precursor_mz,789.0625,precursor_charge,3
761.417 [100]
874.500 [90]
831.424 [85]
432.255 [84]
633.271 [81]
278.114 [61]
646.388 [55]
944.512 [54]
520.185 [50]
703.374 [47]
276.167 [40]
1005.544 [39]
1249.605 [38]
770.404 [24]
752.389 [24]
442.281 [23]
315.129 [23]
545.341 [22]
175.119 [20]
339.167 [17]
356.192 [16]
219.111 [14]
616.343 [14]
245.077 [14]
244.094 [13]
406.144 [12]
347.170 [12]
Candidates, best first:
  QVQVDTVFAQDEMIDTIGVTR, 99%
Modified residues: none
Formula: C101H165N27O36S
Calculated mass: 2364.1631 Da
Bond coverage: 11 of 20
Source protein: Large ribosomal subunit protein uL3 (rpl-3, P50880)
Location: 204-224
Protein's organism: Caenorhabditis elegans
Measured neutral mass: 2364.166 Da
Stretches of unproven order: Q1-Q3, V4-V7, F8-Q10, D11-E12, G18-V19
Fragment annotation: 175.12 = y1 | 276.17 = y2 | 432.26 = y4 | 545.34 = y5 | 646.39 = y6 | 761.42 = y7 | 874.50 = y8 | 1005.54 = y9 | 1249.61 = y11 | 356.19 = b3 | 770.40 = b7 | 339.17 = b3-NH3 | 752.39 = b7-H2O | 219.11 = internal FA | 244.09 = internal QD | 245.08 = internal DE | 315.13 = internal AQD | 347.17 = internal FAQ

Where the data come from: Sample source (organism): Caenorhabditis elegans. Recorded for this sample: material: whole animals, neuronal proteins labelled by TurboID; genotype: pan-neuronal pkc-1(A160E) gain of function; pan-neuronal TurboID; time: young adult; extract: streptavidin-enriched proteins, total peptides. Protease for the digest: trypsin. Instrument = Q Exactive HF; fragmentation = HCD.